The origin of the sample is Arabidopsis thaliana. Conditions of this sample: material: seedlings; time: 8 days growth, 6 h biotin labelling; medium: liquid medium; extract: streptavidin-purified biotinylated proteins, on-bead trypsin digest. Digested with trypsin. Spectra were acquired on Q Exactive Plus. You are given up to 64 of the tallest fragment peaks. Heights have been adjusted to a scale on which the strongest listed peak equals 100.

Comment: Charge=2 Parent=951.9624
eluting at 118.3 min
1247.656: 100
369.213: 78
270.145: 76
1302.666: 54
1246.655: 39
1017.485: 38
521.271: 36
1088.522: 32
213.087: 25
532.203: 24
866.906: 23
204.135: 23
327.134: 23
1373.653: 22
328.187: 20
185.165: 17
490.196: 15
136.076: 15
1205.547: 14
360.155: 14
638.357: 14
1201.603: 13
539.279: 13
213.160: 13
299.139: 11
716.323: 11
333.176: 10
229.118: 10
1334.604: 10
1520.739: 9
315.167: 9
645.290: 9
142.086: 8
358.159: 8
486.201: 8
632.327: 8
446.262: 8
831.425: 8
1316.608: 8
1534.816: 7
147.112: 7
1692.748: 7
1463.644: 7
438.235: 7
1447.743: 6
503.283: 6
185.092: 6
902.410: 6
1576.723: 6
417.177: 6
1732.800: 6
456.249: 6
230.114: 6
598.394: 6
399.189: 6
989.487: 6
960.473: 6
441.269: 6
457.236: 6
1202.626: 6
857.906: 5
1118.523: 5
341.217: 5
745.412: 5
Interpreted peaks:
147.112	y1
204.135	y2
333.176	y3
446.262	y4
831.425	y7
960.473	y8
1017.485	y9
1088.522	y10
1201.603	y11
1373.653	y13
1520.739	y14
1732.800	y16
866.906	y16(2+)
902.410	y17(2+)
315.167	y3-18
857.906	y16-18(2+)
360.155	internal-PDF
417.177	internal-PDFG
532.203	internal-PDFGD
645.290	internal-PDFGDL
Best hit: VAPDFGDLAGEEQQLEGK (confident)
Modified residues: none
Molecular formula: C82H127N21O31
Matched intensity: 27%
Measured neutral mass: 1901.910 Da